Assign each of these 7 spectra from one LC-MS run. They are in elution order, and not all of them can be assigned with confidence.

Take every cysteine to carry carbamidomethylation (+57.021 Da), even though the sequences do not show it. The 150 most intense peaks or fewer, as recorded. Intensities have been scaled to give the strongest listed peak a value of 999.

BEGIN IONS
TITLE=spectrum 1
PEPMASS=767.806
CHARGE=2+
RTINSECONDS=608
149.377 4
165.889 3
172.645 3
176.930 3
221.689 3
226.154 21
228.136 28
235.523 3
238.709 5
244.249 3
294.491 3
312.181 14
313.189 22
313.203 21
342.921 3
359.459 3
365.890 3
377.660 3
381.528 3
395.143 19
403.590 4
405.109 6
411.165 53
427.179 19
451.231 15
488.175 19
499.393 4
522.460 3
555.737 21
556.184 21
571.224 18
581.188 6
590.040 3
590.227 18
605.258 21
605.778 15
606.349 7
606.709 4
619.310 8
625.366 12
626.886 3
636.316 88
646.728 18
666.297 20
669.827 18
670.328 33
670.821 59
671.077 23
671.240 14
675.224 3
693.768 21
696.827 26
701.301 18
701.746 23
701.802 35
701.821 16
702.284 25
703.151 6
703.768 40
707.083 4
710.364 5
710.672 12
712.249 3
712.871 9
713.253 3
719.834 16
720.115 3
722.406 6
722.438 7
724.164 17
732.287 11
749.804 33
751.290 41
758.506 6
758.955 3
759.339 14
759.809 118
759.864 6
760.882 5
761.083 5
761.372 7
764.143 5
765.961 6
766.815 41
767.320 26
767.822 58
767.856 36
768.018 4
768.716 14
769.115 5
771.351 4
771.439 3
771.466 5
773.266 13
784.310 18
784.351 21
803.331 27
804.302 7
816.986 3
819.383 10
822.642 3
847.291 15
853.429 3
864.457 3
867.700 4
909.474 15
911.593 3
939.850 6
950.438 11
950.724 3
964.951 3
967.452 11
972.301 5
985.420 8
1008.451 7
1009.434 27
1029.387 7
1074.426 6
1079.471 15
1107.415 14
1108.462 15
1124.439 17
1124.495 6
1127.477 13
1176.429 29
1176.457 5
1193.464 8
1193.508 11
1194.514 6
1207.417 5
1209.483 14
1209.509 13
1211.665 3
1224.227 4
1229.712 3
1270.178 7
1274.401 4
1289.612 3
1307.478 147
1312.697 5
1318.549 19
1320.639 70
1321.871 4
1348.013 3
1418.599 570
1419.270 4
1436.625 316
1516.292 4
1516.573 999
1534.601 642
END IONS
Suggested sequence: QVT[+79.9663]CENSPKS[+79.9663]PK
Posterior probability: 60%
Could also be: QVTCENS[+79.9663]PKS[+79.9663]PK, probability 30%
Peak identities (top candidate): y3 = 411.165, y5 = 636.316, y10 = 1307.478, y11++ = 703.768, b2 = 228.136, b9 = 1124.439, y2-H2O = 226.154, y3-H3PO4 = 313.189, y6-H3PO4 = 625.366, y7-H2O = 819.383, y9-H2O = 1108.462, y10-H3PO4 = 1209.509, y10-H3PO4++ = 605.258, b9-NH3 = 1107.415, b10-H3PO4 = 1193.464, b10-NH3 = 1274.401, p = 1534.601

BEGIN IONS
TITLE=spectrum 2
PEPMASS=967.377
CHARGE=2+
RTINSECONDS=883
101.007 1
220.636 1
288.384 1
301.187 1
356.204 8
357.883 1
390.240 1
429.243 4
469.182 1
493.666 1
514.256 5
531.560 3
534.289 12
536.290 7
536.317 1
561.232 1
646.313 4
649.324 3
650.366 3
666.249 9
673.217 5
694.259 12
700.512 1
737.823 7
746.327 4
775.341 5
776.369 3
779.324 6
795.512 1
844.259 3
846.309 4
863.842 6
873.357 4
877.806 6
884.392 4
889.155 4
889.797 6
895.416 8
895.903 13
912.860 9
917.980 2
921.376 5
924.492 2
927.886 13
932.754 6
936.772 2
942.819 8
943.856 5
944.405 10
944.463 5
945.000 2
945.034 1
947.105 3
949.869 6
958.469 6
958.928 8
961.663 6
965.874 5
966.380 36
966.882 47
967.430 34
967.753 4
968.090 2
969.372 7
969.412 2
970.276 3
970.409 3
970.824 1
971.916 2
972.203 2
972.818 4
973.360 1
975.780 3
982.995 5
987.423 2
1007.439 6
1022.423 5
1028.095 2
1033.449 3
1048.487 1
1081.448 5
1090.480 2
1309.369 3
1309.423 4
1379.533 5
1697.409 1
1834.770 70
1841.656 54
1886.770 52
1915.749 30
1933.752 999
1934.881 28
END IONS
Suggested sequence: SRSTCGDSEVEEES[+79.9663]PGK
Posterior probability: 30%
Could also be: S[+79.9663]RSTCGDSEVEEESPGK, probability 10%; SRSTCGDS[+79.9663]EVEEESPGK, probability 10%; SRS[+79.9663]TCGDSEVEEESPGK, probability 5%
Peak identities (top candidate): y3 = 301.187, y8-NH3++ = 469.182, p = 1933.752

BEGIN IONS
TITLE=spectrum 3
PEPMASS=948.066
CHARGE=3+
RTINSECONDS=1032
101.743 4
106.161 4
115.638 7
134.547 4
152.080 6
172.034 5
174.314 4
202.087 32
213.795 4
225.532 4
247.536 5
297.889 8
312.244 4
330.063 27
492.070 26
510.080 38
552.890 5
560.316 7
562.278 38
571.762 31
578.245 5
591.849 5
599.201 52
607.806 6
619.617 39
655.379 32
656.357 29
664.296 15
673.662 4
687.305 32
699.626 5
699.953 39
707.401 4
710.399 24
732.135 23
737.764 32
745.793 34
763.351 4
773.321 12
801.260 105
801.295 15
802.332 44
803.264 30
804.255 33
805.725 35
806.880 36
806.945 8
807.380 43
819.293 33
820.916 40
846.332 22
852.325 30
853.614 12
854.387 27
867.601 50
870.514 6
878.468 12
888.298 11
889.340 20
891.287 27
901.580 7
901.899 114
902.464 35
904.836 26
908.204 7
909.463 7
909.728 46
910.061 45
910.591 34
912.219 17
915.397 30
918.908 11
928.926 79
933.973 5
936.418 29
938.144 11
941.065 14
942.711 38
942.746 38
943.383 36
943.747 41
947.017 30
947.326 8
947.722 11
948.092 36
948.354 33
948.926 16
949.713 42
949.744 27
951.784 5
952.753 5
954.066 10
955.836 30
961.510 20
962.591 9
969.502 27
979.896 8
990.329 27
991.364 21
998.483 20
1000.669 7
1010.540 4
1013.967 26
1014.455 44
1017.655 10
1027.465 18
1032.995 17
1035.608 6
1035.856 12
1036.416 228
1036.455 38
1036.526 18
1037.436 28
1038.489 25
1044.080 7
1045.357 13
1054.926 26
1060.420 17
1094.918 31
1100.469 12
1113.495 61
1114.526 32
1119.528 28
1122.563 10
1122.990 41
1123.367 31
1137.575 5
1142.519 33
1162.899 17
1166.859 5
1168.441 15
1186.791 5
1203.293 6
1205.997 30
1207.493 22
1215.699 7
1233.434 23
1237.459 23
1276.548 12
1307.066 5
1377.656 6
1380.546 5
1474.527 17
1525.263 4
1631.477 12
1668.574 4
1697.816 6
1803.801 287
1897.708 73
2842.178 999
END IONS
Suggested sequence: no reliable match

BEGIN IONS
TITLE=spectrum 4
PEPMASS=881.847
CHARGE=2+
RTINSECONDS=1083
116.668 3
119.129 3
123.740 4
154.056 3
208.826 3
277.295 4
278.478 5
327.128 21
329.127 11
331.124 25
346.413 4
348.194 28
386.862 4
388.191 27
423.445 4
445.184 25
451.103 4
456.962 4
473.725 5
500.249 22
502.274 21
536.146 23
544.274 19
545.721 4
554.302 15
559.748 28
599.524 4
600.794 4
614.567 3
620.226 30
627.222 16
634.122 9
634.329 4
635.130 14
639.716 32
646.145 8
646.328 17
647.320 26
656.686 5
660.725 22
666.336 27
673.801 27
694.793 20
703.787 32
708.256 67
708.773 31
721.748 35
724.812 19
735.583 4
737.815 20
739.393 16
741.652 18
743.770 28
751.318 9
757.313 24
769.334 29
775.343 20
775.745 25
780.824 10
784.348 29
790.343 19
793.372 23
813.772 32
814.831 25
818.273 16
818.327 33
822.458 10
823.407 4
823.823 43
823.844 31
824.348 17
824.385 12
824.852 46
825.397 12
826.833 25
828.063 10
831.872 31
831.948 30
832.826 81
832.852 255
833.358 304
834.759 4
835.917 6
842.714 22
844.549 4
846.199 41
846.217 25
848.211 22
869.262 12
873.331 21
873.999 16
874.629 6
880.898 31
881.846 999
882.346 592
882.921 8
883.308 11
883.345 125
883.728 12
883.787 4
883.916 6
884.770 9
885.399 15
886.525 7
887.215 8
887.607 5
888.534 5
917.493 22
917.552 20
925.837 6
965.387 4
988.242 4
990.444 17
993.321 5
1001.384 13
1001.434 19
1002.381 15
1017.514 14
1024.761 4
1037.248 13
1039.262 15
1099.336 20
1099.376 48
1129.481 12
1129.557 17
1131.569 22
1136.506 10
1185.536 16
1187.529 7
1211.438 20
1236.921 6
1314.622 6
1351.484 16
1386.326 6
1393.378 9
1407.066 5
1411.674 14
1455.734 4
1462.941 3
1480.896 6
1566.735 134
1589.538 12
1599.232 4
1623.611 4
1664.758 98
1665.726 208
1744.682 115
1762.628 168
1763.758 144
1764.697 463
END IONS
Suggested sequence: YLATSQPRPDS[+79.9663]SGS[+79.9663]H
Posterior probability: 50%
Could also be: YLATSQPRPDS[+79.9663]S[+79.9663]GSH, probability 20%; YLATSQPRPDSS[+79.9663]GS[+79.9663]H, probability 20%
Peak identities (top candidate): y5 = 634.122, y7 = 846.199, y9 = 1099.376, y12++ = 708.256, y13++ = 743.770, b3 = 348.194, b8 = 917.493, b10 = 1129.557, y5-H3PO4 = 536.146, y9-H3PO4 = 1001.384, y13-H3PO4++ = 694.793, y14-H3PO4++ = 751.318, b6-H2O = 646.328, p-H3PO4++ = 832.852, p-NH3++ = 873.331, p++ = 881.846, p-H3PO4++ M+1 = 833.358, p++ M+1 = 882.346, y9-H3PO4 M+1 = 1002.381

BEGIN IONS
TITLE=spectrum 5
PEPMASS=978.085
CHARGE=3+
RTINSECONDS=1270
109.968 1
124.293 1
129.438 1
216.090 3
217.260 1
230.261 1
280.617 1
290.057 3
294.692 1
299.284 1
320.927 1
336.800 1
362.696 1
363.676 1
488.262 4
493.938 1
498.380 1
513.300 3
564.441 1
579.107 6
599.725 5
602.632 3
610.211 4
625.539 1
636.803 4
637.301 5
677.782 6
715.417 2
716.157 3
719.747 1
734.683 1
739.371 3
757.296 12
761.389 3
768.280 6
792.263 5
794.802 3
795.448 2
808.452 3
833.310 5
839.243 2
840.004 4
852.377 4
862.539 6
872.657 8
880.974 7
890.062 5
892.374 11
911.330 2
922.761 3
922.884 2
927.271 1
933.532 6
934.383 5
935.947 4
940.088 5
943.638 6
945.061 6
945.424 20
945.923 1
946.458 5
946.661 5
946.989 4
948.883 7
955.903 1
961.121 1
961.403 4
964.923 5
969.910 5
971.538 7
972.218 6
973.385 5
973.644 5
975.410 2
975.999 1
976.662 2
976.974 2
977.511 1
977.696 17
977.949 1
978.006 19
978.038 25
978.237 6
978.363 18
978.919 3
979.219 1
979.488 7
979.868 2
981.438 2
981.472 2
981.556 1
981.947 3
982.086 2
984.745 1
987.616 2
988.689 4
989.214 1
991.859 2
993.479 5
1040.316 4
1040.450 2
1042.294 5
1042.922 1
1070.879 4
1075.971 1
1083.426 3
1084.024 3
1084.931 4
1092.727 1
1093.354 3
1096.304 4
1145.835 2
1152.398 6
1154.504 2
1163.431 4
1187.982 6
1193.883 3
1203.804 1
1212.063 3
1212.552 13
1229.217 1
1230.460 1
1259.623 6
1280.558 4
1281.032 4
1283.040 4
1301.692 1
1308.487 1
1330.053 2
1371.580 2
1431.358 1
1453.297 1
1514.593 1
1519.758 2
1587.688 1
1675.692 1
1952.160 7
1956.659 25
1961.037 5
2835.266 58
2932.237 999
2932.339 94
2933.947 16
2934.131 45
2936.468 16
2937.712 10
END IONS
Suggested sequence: SVEDVRPHHTDANNQS[+79.9663]ACFEAPDQK
Posterior probability: 25%
Could also be: S[+79.9663]VEDVRPHHTDANNQSACFEAPDQK, probability 25%; SVEDVRPHHT[+79.9663]DANNQSACFEAPDQK, probability 10%
Peak identities (top candidate): y13++ = 794.802, b11++ = 637.301, b16++ = 934.383, b17++ = 969.910, b20++ = 1187.982, b17-NH3++ = 961.403, b23-H3PO4++ = 1280.558, p-H3PO4+++ = 945.424, p = 2932.237

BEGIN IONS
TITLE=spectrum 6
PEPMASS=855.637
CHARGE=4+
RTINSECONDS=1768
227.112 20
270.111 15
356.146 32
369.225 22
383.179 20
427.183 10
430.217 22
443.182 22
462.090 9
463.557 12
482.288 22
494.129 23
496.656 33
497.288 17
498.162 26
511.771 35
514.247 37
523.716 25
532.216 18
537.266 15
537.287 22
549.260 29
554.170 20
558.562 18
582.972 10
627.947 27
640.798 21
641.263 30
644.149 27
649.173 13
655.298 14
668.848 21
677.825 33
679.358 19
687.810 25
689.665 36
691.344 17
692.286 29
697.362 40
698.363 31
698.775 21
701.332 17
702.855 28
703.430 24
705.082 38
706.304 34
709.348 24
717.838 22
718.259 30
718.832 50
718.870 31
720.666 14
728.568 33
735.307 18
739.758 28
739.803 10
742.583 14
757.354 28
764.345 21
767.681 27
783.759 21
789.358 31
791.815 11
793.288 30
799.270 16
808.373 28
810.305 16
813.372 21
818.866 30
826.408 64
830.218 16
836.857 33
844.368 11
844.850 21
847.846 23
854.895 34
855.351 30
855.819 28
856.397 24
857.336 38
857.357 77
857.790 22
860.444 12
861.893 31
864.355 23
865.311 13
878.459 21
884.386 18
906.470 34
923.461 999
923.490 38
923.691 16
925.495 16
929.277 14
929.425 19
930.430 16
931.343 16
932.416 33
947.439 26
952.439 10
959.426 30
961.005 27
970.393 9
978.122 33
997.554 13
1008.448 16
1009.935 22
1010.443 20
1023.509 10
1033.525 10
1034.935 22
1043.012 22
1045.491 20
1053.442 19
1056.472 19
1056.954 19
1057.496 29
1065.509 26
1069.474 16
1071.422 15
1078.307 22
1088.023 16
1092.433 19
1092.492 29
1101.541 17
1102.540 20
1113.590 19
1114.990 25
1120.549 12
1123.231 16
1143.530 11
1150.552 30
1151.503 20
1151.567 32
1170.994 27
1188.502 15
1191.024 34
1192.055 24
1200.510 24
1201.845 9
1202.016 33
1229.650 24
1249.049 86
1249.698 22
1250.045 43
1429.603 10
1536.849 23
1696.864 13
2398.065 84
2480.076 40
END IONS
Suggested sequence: GTEPS[+79.9663]PGGTPQPSRPVS[+79.9663]PAGPPEGVPEEAQPPR
Posterior probability: 55%
Could also be: GTEPSPGGT[+79.9663]PQPSRPVS[+79.9663]PAGPPEGVPEEAQPPR, probability 10%; GT[+79.9663]EPSPGGTPQPSRPVS[+79.9663]PAGPPEGVPEEAQPPR, probability 10%
Peak identities (top candidate): y3 = 369.225, y4 = 497.288, y6 = 697.362, y7 = 826.408, y8 = 923.461, y9++ = 511.771, y18++ = 947.439, b14 = 1429.603, b16++ = 813.372, b23++ = 1170.994, b25++ = 1249.049, y6-H2O = 679.358, y20-NH3++ = 1065.509, b3-H2O = 270.111, b11-H2O = 1071.422, b14-H2O++ = 706.304, b22-H3PO4++ = 1057.496, b25-NH3 = 2480.076, int. PEE = 356.146, int. PEEA = 427.183, int. PVS[+79.9663]PA = 532.216, y6 M+1 = 698.363

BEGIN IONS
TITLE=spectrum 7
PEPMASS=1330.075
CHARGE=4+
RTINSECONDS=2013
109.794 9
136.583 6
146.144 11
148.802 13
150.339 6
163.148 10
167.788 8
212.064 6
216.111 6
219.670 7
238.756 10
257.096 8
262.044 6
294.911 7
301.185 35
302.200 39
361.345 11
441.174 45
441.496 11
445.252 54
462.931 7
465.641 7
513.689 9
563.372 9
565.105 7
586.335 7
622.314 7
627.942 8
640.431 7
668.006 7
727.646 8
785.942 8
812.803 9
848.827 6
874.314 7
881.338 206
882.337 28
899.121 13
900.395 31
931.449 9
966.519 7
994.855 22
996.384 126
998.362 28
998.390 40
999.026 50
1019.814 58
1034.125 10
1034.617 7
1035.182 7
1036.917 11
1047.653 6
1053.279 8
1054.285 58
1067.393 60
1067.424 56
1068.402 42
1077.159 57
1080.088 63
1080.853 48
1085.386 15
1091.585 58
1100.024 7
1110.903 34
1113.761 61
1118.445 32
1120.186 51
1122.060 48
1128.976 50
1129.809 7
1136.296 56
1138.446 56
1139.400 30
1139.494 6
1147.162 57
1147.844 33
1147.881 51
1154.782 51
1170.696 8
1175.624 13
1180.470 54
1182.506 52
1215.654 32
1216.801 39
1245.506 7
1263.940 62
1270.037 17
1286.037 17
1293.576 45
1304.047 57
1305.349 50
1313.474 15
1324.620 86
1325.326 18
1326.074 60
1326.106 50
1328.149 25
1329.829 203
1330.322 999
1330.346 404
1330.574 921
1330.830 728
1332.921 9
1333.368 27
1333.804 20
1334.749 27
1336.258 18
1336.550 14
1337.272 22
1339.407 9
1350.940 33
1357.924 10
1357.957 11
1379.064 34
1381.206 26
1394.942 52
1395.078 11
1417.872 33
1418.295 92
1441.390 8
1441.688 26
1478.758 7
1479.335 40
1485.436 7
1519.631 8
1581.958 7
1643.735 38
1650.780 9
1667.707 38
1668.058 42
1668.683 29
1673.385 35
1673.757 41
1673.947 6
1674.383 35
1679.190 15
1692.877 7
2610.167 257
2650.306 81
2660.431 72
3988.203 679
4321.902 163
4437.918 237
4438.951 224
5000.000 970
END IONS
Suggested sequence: no confident match

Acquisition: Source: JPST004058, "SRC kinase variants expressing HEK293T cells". Origin (species): Homo sapiens. Lysate digested with EasyPep Mini kit; phosphopeptides enriched with High-Select TiO2 kit; LC-MS/MS. Sample conditions: strain: HEK293T; material: cell lysate; extract: TiO2 phosphopeptide enrichment. Proteolytic enzyme: trypsin.